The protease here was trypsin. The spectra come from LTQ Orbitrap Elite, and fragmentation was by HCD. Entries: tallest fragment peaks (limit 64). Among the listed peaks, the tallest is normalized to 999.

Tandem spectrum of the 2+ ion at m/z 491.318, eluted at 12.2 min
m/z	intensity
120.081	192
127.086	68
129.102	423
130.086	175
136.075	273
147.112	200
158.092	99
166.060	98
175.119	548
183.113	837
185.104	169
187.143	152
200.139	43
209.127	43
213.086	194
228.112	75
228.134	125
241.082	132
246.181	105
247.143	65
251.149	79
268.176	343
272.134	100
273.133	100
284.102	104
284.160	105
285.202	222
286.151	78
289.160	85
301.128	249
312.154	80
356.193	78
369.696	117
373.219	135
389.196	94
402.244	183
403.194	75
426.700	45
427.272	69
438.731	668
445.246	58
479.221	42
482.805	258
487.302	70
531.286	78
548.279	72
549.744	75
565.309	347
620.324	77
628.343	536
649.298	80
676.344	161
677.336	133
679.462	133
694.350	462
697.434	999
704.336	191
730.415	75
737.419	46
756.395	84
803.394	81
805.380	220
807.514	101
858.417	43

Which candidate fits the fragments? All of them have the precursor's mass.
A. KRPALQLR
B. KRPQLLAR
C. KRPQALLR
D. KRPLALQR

D.

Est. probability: 98%
Fragment assignments:
y1: 175.12
y4: 487.30
y6: 697.43
y7++: 427.27
b2: 285.20
b6: 679.46
b7: 807.51
y1-NH3: 158.09
y2-NH3: 286.15
b2-NH3: 268.18
p-NH3++: 482.81